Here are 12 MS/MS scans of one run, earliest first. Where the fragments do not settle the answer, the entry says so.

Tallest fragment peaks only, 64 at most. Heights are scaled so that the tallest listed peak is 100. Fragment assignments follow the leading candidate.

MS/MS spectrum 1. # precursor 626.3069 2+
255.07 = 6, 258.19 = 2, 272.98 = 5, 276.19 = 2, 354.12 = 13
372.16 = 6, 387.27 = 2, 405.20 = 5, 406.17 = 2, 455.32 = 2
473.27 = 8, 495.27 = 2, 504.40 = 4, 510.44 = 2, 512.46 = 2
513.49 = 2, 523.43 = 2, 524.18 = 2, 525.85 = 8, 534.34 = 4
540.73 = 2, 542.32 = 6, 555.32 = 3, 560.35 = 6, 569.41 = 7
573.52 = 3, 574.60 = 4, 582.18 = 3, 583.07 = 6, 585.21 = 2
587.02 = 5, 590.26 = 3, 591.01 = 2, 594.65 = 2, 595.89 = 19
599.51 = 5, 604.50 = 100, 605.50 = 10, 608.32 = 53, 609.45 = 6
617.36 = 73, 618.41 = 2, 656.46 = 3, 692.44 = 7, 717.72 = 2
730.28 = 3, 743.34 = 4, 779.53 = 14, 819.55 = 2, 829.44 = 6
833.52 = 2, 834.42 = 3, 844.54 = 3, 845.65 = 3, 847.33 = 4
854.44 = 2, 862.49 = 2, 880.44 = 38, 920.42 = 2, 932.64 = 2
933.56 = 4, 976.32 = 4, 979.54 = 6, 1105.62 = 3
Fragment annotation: 276.19 (y2 +EK), 405.20 (y3 +E), 504.40 (y4 +V), 692.44 (y6 +ST), 779.53 (y7 +S), 880.44 (y8 +T), 979.54 (y9 +V), 372.16 (b4), 473.27 (b5 +T), 560.35 (b6 +S), 847.33 (b9 +STV), 1105.62 (b11 +EE), 387.27 (y3-H2O), 862.49 (y8-H2O), 255.07 (b3-H2O), 354.12 (b4-H2O), 455.32 (b5-H2O), 542.32 (b6-H2O), 730.28 (b8-H2O), 829.44 (b9-H2O), 617.36 (prec-H2O++), 406.17 (y3 iso1)
Matches:
* (carb)-AGTVTSSTVEEK (prob. 85%)

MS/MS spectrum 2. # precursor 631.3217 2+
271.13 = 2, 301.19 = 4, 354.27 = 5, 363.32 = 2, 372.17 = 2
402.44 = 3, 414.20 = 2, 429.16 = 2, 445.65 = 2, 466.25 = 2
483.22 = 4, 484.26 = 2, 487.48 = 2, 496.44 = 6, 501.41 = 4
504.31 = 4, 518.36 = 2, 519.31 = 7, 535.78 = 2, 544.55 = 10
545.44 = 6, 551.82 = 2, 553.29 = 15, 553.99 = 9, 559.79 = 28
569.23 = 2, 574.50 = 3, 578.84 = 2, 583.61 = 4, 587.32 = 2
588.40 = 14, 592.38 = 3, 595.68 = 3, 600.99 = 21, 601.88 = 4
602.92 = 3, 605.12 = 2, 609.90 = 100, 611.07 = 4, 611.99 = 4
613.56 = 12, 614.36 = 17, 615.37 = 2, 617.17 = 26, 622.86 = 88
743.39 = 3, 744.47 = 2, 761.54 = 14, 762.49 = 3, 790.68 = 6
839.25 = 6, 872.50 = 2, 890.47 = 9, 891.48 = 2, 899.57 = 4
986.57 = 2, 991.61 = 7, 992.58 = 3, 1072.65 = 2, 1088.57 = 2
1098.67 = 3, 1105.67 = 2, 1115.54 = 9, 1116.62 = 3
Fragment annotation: 519.31 (y4), 761.54 (y6 +EI), 890.47 (y7 +E), 991.61 (y8 +T), 496.44 (y8++), 1105.67 (y9 +N), 553.29 (y9++), 743.39 (b6), 899.57 (b7 +R), 986.57 (b8 +S), 1115.54 (b9 +E), 614.36 (y5-H2O), 544.55 (y9-H2O++), 354.27 (b3-H2O), 483.22 (b4-H2O), 1098.67 (b9-NH3), 762.49 (y6 iso1), 891.48 (y7 iso1), 992.58 (y8 iso1), 1116.62 (b9 iso1)
Matches:
* (carb)-LNTEEIRSEK (prob. 90%)

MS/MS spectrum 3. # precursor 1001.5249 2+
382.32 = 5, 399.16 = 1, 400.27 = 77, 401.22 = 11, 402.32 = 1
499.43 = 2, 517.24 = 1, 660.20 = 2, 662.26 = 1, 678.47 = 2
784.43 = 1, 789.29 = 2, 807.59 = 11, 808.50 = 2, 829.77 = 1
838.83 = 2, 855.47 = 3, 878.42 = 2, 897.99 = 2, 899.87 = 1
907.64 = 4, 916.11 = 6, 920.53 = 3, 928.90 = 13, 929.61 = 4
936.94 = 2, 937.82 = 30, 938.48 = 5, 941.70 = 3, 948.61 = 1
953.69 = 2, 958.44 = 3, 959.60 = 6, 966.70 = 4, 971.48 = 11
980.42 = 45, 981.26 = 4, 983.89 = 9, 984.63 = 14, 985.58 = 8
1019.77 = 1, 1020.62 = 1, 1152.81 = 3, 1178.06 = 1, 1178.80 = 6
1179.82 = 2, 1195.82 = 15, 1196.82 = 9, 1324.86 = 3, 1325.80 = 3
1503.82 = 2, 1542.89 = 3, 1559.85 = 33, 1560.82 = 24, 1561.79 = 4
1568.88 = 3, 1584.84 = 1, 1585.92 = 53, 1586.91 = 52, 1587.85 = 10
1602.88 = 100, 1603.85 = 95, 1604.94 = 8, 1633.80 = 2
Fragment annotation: 400.27 (y3 +PRK), 678.47 (y5 +YD), 807.59 (y6 +E), 499.43 (b4), 855.47 (b8), 983.89 (b9 +K), 1195.82 (b11 +PD), 1324.86 (b12 +E), 1602.88 (b14 +YD), 928.90 (b16++ +PR), 382.32 (y3-H2O), 966.70 (b9-NH3), 1178.80 (b11-NH3), 1585.92 (b14-NH3), 401.22 (y3 iso1), 808.50 (y6 iso1), 1179.82 (b11-NH3 iso1), 1196.82 (b11 iso1), 1586.91 (b14-NH3 iso1), 1603.85 (b14 iso1)
Matches:
* (carb)-AVRETLAAKPDEYDPRK (prob. 70%)

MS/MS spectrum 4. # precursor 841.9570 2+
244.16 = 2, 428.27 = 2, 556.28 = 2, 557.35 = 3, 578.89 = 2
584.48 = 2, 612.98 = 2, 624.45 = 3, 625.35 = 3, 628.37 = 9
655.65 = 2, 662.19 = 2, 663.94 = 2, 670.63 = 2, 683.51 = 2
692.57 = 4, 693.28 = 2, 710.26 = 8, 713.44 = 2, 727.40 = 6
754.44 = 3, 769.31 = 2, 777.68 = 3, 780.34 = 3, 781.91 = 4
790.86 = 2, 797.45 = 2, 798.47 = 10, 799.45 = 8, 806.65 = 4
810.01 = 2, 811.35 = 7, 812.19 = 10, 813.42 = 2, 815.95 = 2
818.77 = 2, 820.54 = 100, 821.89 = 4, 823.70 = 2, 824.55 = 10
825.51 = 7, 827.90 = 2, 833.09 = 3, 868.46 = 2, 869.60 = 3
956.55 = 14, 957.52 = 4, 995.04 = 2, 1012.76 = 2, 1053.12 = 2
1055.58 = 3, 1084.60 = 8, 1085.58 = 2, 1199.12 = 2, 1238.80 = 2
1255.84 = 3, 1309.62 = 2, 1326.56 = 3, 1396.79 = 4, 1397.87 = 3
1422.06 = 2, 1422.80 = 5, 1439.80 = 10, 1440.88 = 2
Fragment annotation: 244.16 (y2 +PK), 557.35 (y5 +EAI), 628.37 (y6 +A), 798.47 (y8 +AV), 869.60 (y9 +A), 956.55 (y10 +S), 1084.60 (y11 +Q), 692.57 (y13++ +QK(carb)), 1055.58 (b10), 1326.56 (b13 +AEA), 1439.80 (b14 +I), 797.45 (b7-NH3), 868.46 (b8-NH3), 1309.62 (b13-NH3), 1422.80 (b14-NH3), 833.09 (prec-H2O++), 957.52 (y10 iso1), 1085.58 (y11 iso1), 1440.88 (b14 iso1)
Matches:
* IGEQK(carb)QSAAVAEAIPK (prob. 50%)
* (carb)-IGEQKQSAAVAEAIPK (prob. 40%)
The peaks do not settle the modification site.

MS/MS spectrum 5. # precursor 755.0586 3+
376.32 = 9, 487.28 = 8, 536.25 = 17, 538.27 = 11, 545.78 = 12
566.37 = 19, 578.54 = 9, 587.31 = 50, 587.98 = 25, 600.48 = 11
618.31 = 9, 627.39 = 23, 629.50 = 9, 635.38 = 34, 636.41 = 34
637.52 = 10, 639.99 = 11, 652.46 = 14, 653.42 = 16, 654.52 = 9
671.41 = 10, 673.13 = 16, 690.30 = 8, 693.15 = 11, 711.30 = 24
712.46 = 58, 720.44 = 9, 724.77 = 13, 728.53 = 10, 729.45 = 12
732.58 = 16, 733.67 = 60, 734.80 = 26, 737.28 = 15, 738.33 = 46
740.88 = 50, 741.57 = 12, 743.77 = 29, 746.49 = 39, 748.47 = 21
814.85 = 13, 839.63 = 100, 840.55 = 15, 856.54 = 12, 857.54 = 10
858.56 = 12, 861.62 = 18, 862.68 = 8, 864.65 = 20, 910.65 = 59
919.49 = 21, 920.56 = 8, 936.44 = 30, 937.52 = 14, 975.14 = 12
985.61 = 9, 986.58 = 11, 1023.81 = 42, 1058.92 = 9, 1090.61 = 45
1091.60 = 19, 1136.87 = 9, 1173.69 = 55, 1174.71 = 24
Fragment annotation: 376.32 (y4), 536.25 (y5 +C(cam)), 635.38 (y6 +V), 748.47 (y7 +I), 861.62 (y8 +I), 1173.69 (y11 +PSQ), 587.31 (y11++), 673.13 (y12++ +K(carb)), 627.39 (b5), 919.49 (b7 +EY), 1090.61 (b8 +K(carb)), 545.78 (b8++), 864.65 (b14++), 1023.81 (b17++ +C(cam)TG), 618.31 (y6-NH3), 862.68 (y8 iso1), 920.56 (b7 iso1), 1091.60 (b8 iso1), 1174.71 (y11 iso1)
Matches:
* RDQNIEYK(carb)PSQIIVC(cam)TGAK (prob. 70%)
* (carb)-RDQNIEYKPSQIIVC(cam)TGAK (prob. 15%)
The peaks do not settle the modification site.

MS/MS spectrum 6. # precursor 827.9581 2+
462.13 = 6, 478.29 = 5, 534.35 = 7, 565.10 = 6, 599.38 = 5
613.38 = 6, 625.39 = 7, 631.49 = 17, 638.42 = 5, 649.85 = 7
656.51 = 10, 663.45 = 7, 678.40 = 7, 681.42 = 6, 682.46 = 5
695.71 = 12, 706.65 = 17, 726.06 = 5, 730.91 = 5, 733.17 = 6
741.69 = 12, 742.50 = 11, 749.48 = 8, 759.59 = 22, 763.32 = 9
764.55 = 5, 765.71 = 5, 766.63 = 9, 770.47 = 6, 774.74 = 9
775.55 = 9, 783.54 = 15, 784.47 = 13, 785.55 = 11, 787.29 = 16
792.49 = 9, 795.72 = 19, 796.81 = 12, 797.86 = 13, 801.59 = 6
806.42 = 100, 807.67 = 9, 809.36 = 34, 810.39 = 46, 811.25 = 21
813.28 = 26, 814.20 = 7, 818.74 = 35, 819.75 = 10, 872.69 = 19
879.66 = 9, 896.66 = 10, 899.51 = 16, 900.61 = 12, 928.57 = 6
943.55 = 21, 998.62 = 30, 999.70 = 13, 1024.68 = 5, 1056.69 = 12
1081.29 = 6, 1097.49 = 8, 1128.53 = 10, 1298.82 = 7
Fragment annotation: 631.49 (y5), 759.59 (y6 +Q), 872.69 (y7 +L), 943.55 (y8 +A), 1056.69 (y9 +L), 792.49 (y13++), 599.38 (b5), 783.54 (b7 +LA), 896.66 (b8 +L), 1024.68 (b9 +Q), 613.38 (y5-H2O), 766.63 (b7-NH3), 879.66 (b8-NH3), 818.74 (prec-H2O++)
Matches:
* ANIEK(carb)LALQNEQLK (prob. 75%)
* (carb)-ANIEKLALQNEQLK (prob. 15%)
The peaks do not settle the modification site.

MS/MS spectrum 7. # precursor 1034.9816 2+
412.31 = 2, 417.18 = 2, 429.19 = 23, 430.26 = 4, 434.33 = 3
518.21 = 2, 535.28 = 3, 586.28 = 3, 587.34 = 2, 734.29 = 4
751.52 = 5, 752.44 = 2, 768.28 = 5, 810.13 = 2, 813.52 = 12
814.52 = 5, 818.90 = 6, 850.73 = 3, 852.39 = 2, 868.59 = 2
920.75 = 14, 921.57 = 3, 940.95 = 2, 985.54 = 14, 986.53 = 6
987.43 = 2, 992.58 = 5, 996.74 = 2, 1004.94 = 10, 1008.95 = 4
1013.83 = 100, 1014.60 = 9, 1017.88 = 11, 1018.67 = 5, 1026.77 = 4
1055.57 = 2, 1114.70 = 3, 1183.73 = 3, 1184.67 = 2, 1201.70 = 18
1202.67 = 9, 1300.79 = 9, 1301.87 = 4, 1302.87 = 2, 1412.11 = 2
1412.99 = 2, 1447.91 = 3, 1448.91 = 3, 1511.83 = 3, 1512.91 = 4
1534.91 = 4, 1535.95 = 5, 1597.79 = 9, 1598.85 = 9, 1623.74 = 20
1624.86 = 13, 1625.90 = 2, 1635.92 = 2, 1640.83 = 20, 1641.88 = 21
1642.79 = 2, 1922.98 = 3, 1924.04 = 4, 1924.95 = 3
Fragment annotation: 429.19 (y4), 813.52 (y7 +RVE), 985.54 (y9 +GD), 1114.70 (y10 +E), 1201.70 (y11 +S), 1300.79 (y12 +V), 1447.91 (y13 +F), 1534.91 (y14 +S), 1635.92 (y15 +T), 920.75 (y17++ +GF), 434.33 (b4), 535.28 (b5 +T), 868.59 (b8 +SFV), 1511.83 (b14), 1640.83 (b15 +E), 1922.98 (b18 +PGQ), 412.31 (y4-NH3), 1183.73 (y11-H2O), 518.21 (b5-NH3), 751.52 (b7-H2O), 1623.74 (b15-NH3), 430.26 (y4 iso1), 752.44 (b7-H2O iso1), 814.52 (y7 iso1), 986.53 (y9 iso1), 1202.67 (y11 iso1), 1301.87 (y12 iso1), 1512.91 (b14 iso1), 1624.86 (b15-NH3 iso1), 1641.88 (b15 iso1), 1924.04 (b18 iso1)
Matches:
* (carb)-GEGFTSFVSEGDRVEPGQK (prob. 75%)

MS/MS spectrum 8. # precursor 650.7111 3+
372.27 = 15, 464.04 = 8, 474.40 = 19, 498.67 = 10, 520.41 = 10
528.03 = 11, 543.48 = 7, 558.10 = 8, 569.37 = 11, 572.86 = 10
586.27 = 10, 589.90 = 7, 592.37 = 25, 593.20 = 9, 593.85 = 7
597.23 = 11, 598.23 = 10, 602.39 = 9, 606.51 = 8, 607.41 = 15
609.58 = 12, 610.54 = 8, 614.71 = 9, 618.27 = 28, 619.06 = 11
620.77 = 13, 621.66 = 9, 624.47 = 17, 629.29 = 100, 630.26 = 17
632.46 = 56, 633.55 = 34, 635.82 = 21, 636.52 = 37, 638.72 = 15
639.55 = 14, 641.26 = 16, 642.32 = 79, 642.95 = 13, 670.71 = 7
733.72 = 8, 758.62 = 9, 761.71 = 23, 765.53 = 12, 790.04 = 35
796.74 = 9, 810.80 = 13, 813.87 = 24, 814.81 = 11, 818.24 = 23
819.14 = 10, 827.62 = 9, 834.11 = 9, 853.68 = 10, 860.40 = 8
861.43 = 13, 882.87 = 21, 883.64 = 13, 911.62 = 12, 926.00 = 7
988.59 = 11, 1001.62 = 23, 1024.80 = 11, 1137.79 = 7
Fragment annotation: 372.27 (y4), 642.32 (y7 +GNV), 464.04 (y9++ +IK(carb)), 520.41 (y10++ +L), 926.00 (y17++), 911.62 (b8), 1024.80 (b9 +L), 1137.79 (b10 +I), 569.37 (b10++), 790.04 (b14++)
Matches:
* VDAERNLLLIK(carb)GNVPGAK (prob. 40%)

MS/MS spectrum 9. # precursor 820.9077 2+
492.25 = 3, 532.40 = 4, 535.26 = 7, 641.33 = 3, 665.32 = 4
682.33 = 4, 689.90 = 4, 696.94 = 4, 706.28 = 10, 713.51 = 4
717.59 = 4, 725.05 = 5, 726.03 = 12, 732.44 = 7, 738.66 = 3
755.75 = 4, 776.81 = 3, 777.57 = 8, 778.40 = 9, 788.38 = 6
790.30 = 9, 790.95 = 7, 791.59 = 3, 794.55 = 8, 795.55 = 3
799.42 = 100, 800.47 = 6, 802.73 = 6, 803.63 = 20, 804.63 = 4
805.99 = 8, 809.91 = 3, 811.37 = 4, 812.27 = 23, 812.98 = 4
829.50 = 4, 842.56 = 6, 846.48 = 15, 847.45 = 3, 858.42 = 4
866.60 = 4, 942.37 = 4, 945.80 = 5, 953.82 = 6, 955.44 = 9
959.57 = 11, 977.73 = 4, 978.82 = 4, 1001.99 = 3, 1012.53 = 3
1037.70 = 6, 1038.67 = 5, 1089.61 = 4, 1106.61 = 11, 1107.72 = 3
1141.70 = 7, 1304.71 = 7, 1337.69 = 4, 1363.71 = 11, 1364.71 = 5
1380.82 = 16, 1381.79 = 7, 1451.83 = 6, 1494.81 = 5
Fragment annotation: 532.40 (y4), 732.44 (y6 +SI), 846.48 (y7 +N), 959.57 (y8 +I), 1106.61 (y9 +F), 726.03 (y12++ +TNE), 535.26 (b4), 682.33 (b5 +F), 1380.82 (b11), 1494.81 (b12 +N), 829.50 (y7-NH3), 1089.61 (y9-NH3), 665.32 (b5-NH3), 778.40 (b6-NH3), 1363.71 (b11-NH3), 812.27 (prec-H2O++), 847.45 (y7 iso1), 1107.72 (y9 iso1), 1364.71 (b11-NH3 iso1), 1381.79 (b11 iso1)
Matches:
* (carb)-FTNEFINSIRDNK (prob. 75%)

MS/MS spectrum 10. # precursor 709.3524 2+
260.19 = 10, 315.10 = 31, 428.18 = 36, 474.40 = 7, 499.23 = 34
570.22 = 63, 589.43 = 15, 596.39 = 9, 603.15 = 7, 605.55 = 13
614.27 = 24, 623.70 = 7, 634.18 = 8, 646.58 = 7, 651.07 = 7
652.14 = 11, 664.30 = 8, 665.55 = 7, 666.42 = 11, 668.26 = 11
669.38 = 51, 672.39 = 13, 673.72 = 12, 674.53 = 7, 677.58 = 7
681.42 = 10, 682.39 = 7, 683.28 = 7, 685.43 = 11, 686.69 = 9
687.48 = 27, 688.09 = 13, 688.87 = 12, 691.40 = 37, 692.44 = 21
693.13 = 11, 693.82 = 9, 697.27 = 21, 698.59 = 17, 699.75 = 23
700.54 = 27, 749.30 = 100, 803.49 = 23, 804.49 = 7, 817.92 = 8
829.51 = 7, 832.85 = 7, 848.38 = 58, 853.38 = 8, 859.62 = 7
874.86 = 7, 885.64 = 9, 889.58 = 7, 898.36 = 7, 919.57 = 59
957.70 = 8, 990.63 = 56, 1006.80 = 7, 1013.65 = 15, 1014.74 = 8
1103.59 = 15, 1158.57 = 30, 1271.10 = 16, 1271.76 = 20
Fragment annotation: 260.19 (y2 +LK), 474.40 (y4 +DV), 589.43 (y5 +D), 749.30 (y6 +C(cam)), 848.38 (y7 +V), 919.57 (y8 +A), 990.63 (y9 +A), 1103.59 (y10 +I), 315.10 (b3 +(carb)-AEA), 428.18 (b4 +I), 499.23 (b5 +A), 570.22 (b6 +A), 669.38 (b7 +V), 829.51 (b8 +C(cam)), 1158.57 (b11 +DDV), 1271.76 (b12 +L), 700.54 (prec-H2O++)
Matches:
* (carb)-AEAIAAVC(cam)DDVLK (prob. 85%)

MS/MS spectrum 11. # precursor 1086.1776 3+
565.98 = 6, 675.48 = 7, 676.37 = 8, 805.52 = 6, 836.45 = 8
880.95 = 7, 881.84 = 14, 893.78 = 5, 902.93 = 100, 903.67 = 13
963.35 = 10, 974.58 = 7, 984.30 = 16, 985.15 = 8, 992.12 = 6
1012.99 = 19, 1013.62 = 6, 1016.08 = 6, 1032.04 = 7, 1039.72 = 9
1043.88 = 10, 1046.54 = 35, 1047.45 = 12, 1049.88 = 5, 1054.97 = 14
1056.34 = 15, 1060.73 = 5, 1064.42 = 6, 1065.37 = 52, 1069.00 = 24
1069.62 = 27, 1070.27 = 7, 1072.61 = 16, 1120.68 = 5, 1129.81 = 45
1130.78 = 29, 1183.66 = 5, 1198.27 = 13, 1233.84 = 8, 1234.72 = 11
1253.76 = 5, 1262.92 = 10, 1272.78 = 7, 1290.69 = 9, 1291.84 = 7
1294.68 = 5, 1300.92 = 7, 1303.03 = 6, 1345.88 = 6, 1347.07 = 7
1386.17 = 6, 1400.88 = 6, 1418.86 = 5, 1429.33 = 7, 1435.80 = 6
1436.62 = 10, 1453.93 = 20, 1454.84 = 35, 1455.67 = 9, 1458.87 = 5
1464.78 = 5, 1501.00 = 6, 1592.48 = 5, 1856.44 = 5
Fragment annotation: 1129.81 (y12), 1300.92 (y13 +K(carb)), 902.93 (y17++), 984.30 (y18++ +Y), 1012.99 (y19++ +G), 675.48 (y19+++), 1069.00 (y20++ +L), 1064.42 (b17++), 1436.62 (b12-NH3), 963.35 (a8), 1290.69 (b22++ or b11), 1130.78 (y12 iso1)
Matches:
* ESC(cam)EEVEQELGYPC(cam)FVK(carb)PANLGSSVGISK (prob. 40%)

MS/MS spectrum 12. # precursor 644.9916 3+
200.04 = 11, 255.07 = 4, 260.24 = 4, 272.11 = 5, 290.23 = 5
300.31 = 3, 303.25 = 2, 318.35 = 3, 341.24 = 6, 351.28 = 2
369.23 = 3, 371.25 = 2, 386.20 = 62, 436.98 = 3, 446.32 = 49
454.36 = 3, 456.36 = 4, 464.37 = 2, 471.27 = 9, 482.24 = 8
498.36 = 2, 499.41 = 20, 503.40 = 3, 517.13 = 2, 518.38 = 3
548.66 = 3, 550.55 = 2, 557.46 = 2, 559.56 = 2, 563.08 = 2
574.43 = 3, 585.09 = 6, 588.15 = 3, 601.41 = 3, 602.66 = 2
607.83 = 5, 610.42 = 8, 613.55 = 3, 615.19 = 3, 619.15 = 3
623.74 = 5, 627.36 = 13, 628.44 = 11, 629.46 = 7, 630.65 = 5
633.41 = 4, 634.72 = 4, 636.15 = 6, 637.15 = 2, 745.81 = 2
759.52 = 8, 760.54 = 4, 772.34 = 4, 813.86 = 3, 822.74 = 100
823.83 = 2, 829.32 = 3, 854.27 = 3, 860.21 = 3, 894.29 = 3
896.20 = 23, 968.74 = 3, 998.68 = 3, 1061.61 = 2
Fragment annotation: 518.38 (y4), 759.52 (y6 +LQ), 822.74 (y14++), 896.20 (y15++ +F), 290.23 (b2 +(carb)-VF), 1061.61 (b9), 272.11 (b2-H2O), 369.23 (b3-H2O), 760.54 (y6 iso1)
Matches:
* (carb)-VFPEGFPDELLQELEK (prob. 30%)

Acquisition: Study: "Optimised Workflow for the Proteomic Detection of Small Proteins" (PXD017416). The biological source of the sample is Bacillus subtilis subsp. subtilis str. 168. The sample: strain: 168 trp+; material: cells; extract: Lys-C digest; method: LTQ Orbitrap Elite, CID. The spectra were recorded with CID fragmentation. Fragment masses are of low resolution, good to about 0.5 m/z.